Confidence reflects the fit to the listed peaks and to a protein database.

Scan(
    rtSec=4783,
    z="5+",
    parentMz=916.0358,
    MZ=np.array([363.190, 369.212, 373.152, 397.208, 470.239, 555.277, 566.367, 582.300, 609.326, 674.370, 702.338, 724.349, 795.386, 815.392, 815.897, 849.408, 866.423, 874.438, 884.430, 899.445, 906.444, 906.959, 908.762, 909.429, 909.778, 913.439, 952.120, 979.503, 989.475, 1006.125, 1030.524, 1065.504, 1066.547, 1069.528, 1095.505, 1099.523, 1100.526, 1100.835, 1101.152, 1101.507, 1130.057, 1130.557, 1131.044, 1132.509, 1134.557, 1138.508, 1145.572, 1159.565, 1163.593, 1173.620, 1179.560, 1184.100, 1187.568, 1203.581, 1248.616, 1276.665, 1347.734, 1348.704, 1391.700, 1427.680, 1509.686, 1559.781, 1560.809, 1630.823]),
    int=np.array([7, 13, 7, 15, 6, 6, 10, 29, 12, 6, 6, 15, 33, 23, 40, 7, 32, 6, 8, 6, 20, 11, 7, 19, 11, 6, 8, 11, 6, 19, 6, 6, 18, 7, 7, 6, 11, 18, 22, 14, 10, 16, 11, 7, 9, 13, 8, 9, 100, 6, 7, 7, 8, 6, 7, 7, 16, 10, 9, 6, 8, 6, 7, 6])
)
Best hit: LK[Carboxymethyl]EC[Carbamidomethyl]C[Carbamidomethyl]EKPLLEKSHC[Carbamidomethyl]IAEVENDEM[Oxidation]PADLPSLAADFVESK
Conf.: 0.10
Also possible: LKEC[Carbamidomethyl]C[Carbamidomethyl]EK[Carboxymethyl]PLLEKSHC[Carbamidomethyl]IAEVENDEM[Oxidation]PADLPSLAADFVESK (0.10); LKEC[Carbamidomethyl]C[Carbamidomethyl]EKPLLEK[Carboxymethyl]SHC[Carbamidomethyl]IAEVENDEM[Oxidation]PADLPSLAADFVESK (0.10)
The fragments leave the site open.
Observed mass: 4575.143 Da
Annotated peaks for the first candidate: 1163.593 is y11 | 795.386 is y7 | 866.423 is y8 | 582.300 is y11++ | 909.429 is y17-H2O++ | 1100.835 is b27+++ | 1066.547 is y10 | 724.349 is y6 | 397.208 is PADL internal | 1138.508 is b28+++ | 369.212 is PSLA internal | 609.326 is y5 | 979.503 is y9 | 1391.700 is y13 | 1145.572 is y11-H2O | 363.190 is y3 | 849.408 is y8-NH3 | 1069.528 is b17-NH3++ | 1276.665 is y12 | 1559.781 is y15 | 555.277 is PSLAAD internal

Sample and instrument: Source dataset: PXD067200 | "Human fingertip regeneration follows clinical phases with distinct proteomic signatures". The biological source of the sample is Homo sapiens. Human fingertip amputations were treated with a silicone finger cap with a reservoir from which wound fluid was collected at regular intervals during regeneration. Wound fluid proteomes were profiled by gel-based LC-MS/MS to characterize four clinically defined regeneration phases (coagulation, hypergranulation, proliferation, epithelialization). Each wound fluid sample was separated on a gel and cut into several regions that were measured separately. Digestion protease: trypsin. Spectra were acquired on Q Exactive HF.